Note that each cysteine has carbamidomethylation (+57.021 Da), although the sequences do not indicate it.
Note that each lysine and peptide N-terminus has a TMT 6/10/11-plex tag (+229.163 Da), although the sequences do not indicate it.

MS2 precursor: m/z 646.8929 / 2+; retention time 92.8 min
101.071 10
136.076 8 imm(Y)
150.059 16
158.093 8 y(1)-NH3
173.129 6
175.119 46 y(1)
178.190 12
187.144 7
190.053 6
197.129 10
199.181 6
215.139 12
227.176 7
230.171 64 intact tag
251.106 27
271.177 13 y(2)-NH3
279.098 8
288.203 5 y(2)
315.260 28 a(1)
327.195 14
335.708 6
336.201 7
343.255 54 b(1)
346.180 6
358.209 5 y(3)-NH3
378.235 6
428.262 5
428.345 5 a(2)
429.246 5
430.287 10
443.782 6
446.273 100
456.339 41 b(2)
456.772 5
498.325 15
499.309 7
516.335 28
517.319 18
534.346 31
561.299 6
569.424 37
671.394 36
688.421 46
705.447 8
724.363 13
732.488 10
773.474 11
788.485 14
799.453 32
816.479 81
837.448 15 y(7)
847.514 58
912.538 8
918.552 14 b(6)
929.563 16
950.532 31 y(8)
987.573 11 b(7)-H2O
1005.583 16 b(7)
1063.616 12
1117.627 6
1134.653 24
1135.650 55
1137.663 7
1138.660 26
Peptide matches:
* ILGLEYSLR (tentative, 55%)
* ILLGEYSLR (tentative, 40%)
These differ by one swap of neighbours.
Measured neutral mass: 1291.771 Da

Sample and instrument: The sample under study is from Homo sapiens. The enzyme used for digestion was trypsin. Fragmentation: HCD; instrument: Q Exactive.